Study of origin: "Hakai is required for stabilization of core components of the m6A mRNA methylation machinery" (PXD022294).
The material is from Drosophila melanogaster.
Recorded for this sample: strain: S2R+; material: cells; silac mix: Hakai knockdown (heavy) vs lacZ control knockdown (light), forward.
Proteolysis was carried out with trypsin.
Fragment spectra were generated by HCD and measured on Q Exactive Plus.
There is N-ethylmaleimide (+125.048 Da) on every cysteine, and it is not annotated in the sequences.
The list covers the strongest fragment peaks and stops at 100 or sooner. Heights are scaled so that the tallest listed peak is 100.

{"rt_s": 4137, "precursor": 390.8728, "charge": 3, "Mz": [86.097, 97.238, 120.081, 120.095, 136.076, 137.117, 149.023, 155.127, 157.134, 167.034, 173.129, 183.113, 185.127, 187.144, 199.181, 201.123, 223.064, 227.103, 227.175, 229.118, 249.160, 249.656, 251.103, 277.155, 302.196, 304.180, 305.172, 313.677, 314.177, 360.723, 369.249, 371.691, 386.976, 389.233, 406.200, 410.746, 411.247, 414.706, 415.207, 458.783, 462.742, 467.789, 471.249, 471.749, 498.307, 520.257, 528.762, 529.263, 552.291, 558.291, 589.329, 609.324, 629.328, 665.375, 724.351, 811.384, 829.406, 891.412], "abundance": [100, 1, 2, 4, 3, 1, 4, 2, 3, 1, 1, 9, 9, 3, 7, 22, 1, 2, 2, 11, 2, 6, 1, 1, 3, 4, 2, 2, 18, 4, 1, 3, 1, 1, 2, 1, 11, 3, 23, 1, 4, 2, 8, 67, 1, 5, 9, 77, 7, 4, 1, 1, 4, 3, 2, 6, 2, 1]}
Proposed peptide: LDISDEFR[+10.0083]R[+10.0083] - high, 99%
Precursor mass error: +1.9 ppm; Share of listed intensity explained: 73%; From protein: AT21416p (Past1, Q8T8W3); Residues: 197-205; Residues the ladder does not order: F7-R8
Peak assignments: 86.097 [imm L/I], 120.081 [imm F], 185.127 [y1], 201.123 [a2], 229.118 [b2], 249.656 [y3^2+], 305.172 [y4-18^2+], 314.177 [y4^2+], 371.691 [y5^2+], 406.200 [y6-18^2+], 415.207 [y6^2+], 462.742 [y7-18^2+], 471.749 [y7^2+], 498.307 [y3], 520.257 [y8-18^2+], 529.263 [y8^2+], 829.406 [y6]